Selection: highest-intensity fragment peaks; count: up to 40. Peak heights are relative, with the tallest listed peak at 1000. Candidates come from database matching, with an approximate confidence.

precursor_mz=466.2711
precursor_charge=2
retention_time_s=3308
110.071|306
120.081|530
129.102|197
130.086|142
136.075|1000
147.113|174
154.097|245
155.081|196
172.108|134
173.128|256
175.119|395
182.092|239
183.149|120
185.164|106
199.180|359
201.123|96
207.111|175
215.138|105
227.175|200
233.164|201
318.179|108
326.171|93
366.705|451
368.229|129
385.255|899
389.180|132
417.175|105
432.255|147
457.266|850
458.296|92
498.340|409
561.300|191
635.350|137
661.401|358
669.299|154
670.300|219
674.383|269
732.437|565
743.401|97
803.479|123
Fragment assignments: 175.119 (y1 +R), 385.255 (y3 +PI), 498.340 (y4 +L), 661.401 (y5 +Y), 732.437 (y6 +A), 803.479 (y7 +A), 368.229 (y3-NH3), 182.092 (b2-H2O), 417.175 (b4-NH3), 172.108 (a2), 457.266 (precursor-H2O^2), 136.075 (Y immonium)
Proposed peptide: QAAYLPIR
Confidence: high
Modified residues: none; Calculated monoisotopic mass: 930.5287 Da; Precursor error: -1.1 ppm; Bonds covered: 6 of 7; Measured neutral mass: 930.528 Da; Residues whose order the peaks leave open: P6-I7

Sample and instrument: Sampled organism(s): Marchantia polymorpha. Sample details: run type: fraction series; material: thallus with rhizoids; pooled conditions: Tak-1, Tak-2, Mpfer-1, Mpmri-1; extract: strong cation exchange fractionation; fraction: SCX fraction 7. Peptides were generated by digestion with trypsin. MS/MS on Q Exactive Plus, fragmentation by HCD.